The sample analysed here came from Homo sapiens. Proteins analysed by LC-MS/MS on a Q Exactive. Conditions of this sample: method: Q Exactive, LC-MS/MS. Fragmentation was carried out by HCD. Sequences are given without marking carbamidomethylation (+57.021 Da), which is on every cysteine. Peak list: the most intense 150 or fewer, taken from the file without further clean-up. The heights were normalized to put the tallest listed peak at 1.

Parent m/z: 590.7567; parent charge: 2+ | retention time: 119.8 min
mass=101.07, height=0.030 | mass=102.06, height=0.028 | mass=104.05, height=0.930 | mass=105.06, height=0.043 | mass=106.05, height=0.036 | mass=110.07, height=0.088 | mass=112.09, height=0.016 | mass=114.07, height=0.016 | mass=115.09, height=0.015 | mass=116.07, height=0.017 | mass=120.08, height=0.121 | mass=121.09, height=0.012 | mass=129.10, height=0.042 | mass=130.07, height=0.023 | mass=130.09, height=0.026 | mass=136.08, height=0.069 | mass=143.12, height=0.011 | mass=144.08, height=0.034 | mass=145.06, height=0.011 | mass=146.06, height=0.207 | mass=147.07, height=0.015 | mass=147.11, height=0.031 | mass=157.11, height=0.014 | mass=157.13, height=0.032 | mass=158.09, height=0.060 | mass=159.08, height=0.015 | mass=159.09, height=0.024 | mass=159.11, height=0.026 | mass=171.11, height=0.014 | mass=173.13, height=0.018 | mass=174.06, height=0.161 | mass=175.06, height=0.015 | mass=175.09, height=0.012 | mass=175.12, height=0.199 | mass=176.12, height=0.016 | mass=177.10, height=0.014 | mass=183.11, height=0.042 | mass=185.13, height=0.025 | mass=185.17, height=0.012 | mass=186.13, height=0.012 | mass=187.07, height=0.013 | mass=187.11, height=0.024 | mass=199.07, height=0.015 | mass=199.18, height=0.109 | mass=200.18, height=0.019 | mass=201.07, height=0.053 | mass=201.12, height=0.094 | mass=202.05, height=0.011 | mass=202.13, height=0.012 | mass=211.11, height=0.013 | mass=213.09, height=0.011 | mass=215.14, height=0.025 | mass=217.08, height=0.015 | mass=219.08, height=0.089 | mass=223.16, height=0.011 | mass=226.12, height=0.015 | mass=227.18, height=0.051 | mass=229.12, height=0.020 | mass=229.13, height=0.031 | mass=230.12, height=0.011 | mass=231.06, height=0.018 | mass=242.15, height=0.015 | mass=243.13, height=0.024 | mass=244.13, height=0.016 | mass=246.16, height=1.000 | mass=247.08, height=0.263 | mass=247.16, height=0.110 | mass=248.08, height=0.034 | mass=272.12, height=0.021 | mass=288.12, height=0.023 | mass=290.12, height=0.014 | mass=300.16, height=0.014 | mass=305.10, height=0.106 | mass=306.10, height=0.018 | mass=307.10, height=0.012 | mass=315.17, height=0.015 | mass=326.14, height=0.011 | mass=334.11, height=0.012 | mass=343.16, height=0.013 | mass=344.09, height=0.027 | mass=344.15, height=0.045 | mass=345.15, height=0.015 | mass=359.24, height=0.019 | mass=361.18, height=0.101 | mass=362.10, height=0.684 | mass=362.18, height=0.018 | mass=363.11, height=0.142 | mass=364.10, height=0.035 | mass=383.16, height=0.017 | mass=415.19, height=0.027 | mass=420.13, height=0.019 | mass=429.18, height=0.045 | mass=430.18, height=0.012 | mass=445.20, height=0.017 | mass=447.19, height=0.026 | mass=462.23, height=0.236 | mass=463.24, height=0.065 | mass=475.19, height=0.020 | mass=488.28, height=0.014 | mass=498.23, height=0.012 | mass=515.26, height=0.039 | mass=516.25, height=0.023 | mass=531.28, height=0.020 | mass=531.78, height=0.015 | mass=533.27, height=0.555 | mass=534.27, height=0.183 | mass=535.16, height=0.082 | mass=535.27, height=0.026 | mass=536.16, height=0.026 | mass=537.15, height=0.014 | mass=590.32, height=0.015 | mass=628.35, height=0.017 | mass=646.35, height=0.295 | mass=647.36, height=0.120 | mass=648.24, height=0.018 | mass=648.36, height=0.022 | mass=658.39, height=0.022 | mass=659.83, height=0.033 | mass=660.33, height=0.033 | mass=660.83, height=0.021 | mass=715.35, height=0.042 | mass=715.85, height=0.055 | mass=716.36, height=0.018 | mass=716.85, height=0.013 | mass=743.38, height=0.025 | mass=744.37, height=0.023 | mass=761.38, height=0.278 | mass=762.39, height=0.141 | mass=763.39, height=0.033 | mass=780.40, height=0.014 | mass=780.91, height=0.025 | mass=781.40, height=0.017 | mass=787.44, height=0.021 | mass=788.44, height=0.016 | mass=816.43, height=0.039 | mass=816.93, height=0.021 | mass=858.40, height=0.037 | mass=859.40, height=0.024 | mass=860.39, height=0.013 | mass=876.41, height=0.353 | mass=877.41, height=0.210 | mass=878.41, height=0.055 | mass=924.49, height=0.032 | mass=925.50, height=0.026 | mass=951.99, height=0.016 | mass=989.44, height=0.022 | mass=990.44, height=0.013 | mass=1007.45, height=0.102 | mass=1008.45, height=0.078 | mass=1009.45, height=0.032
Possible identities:
#1 [+42.0106]-MMDDLATDAR, probability 0.99
Molecular formula: C46H77N13O19S2
Theoretical neutral mass: 1179.4900 Da
Mass error: +7.5 ppm
From protein: FAD-linked sulfhydryl oxidase ALR (GFER, P55789)
Protein positions: 26-35
Measured neutral mass: 1179.499 Da
Order not fixed by the main ion series: none
Marked peaks: 104.05: M immonium | 105.06: M immonium isotope | 112.09: R-NH3 immonium | 146.06: a1 | 147.07: a1 isotope | 157.11: y1-H2O | 157.13: internal LA-CO | 158.09: y1-NH3 | 159.08: internal DA-CO | 174.06: b1 | 175.06: b1 isotope | 175.12: y1 | 176.12: y1 isotope | 185.13: internal LA | 187.07: internal DA | 199.07: internal TD-H2O | 201.12: internal DL-CO | 202.13: internal DL-CO isotope | 217.08: internal TD | 219.08: internal MD-CO | 229.12: internal DL | 229.13: y2-NH3 | 231.06: internal DD | 246.16: y2 | 247.08: internal MD | 247.16: y2 isotope | 248.08: internal MD isotope | 288.12: internal ATD | 300.16: internal DLA | 305.10: b2 | 306.10: b2 isotope | 315.17: y6-NH3++ | 344.15: internal DDL | 361.18: y3 | 362.10: internal MDD | 363.11: internal MDD isotope | 415.19: internal DDLA | 420.13: b3 | 445.20: y4-NH3 | 462.23: y4 | 463.24: y4 isotope | 475.19: internal MDDL | 515.26: y5-H2O | 516.25: y5-NH3 | 533.27: y5 | 534.27: y5 isotope | 535.16: b4 | 535.27: y5 2nd isotope | 536.16: b4 isotope | 628.35: y6-H2O | 646.35: y6 | 647.36: y6 isotope | 648.24: b5 | 648.36: y6 2nd isotope | 743.38: y7-H2O | 761.38: y7 | 762.39: y7 isotope | 763.39: y7 2nd isotope | 858.40: y8-H2O | 876.41: y8 | 877.41: y8 isotope | 878.41: y8 2nd isotope | 989.44: y9-H2O | 990.44: y9-H2O isotope | 1007.45: y9 | 1008.45: y9 isotope | 1009.45: y9 2nd isotope